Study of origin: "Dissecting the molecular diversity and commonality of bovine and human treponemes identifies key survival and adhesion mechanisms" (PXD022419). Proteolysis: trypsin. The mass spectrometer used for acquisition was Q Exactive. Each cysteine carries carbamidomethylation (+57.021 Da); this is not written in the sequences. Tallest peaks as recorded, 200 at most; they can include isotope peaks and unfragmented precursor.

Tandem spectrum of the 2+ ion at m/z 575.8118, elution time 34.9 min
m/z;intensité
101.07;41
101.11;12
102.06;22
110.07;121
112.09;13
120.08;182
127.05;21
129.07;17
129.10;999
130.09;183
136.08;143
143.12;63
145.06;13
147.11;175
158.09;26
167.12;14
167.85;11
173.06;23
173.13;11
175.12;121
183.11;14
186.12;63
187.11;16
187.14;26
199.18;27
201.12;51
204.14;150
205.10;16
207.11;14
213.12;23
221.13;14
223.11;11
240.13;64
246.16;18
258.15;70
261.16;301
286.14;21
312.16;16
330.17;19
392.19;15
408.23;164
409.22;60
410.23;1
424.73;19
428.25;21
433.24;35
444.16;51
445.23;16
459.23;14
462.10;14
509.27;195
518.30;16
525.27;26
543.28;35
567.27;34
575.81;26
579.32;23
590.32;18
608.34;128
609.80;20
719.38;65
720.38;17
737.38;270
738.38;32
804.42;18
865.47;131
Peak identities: 147.11 (y1 +K); 204.14 (y2 +G); 261.16 (y3 +G); 408.23 (y4 +F); 509.27 (y5 +T); 608.34 (y6 +V); 737.38 (y7 +E); 865.47 (y8 +K); 433.24 (y8^2+); 518.30 (y10^2+ +GL); 173.06 (b2 +N[+0.9840]G); 286.14 (b3 +L); 543.28 (b5 +KE); 129.10 (y1-H2O); 130.09 (y1-NH3); 186.12 (y2-H2O); 187.11 (y2-NH3); 719.38 (y7-H2O); 424.73 (y8-NH3^2+); 525.27 (b5-H2O); 145.06 (a2); 258.15 (a3); 575.81 (precursor^2+); 173.13 (internal-VT-CO); 183.11 (internal-VT-H2O); 201.12 (internal-VT); 205.10 (internal-FG); 312.16 (internal-EVT-H2O); 330.17 (internal-EVT); 101.11 (immonium K); 102.06 (immonium E); 120.08 (immonium F); 720.38 (y7-H2O isotope); 738.38 (y7 isotope)
Peptide: N[+0.9840]GLKEVTFGGK (confident)
Elemental formula: C51H83N13O17; Intensity explained: 76%; Backbone bonds with an ion: 10 of 10; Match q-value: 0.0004; Source protein: Leucine-rich repeat domain-containing protein (HMPREF9195_01438, A0AA87NLN1); Residues: 104-114; Observed mass: 1149.609 Da; Residues whose order the peaks leave open: none